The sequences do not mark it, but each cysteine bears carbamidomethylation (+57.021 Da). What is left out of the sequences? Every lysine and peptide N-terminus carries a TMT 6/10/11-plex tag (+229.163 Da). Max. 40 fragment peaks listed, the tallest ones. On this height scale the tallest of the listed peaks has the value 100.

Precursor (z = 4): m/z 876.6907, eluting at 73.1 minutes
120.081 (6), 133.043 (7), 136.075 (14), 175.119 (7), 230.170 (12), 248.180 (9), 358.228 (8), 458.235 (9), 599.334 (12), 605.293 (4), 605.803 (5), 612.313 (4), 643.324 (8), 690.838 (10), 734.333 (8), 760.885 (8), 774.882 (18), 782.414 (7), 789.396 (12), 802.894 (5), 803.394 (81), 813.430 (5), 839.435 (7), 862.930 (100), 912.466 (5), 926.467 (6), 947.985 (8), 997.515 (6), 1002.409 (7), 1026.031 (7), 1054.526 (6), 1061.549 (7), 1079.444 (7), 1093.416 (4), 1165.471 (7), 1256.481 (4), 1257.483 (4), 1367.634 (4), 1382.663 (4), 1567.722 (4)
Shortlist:
1) GPSGAP(ox)GPDGNKGEAGAVGAP(ox)GSAGASGPGGLPGER: very low, 35%
Annotation:
| m/z | ion |
|---|---|
| 175.119 | y1+ |
| 230.170 | intact tag |
| 458.235 | y4+ |
| 599.334 | b5+ |
| 782.414 | y8+ |
| 839.435 | y9+ |
| 912.466 | b16++ |
| 926.467 | y10+ |
| 947.985 | b17++ |
| 1026.031 | b19++ |
| 1054.526 | y12+ |
| 1061.549 | b20++ |
| 1382.663 | y16+ |

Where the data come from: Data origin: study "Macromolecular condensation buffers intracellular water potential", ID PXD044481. The sample was taken from Mus musculus. Sample details: material: primary lung fibroblasts; tmt channels: control, hypoosmotic, hyperosmotic, low temperature, high temperature (duplicates) mixed in one run. Protein cleavage by trypsin. Spectra were acquired by HCD fragmentation; the instrument was Q Exactive.